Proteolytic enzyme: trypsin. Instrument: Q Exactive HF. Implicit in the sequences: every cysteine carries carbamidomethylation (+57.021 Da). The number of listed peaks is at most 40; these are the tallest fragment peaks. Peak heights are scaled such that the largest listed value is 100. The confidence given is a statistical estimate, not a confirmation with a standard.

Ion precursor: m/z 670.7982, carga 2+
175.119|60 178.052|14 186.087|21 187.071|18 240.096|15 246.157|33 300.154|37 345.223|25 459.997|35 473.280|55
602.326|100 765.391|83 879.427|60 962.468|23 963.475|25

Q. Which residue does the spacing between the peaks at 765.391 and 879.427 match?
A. Delta = 114.036; match: asparagine (N) (residue mass 114.043).

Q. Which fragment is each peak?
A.
| m/z | ion |
|---|---|
| 175.119 | y1 +R |
| 246.157 | y2 +A |
| 345.223 | y3 +V |
| 473.280 | y4 +Q |
| 602.326 | y5 +E |
| 765.391 | y6 +Y |
| 879.427 | y7 +N |
| 186.087 | b3 +GAG |
| 962.468 | y8-CH4SO |
| 187.071 | internal GE |
| 963.475 | y8-CH4SO isotope |

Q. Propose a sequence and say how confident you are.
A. {"GAGEM[+15.9949]NYEQVAR": "confident, 99%"}

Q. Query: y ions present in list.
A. y1, y2, y3, y4, y5, y6 and y7.

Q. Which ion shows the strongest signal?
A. Peak m/z 602.326 -> y5: the last 5 residues (EQVAR), charge 1+.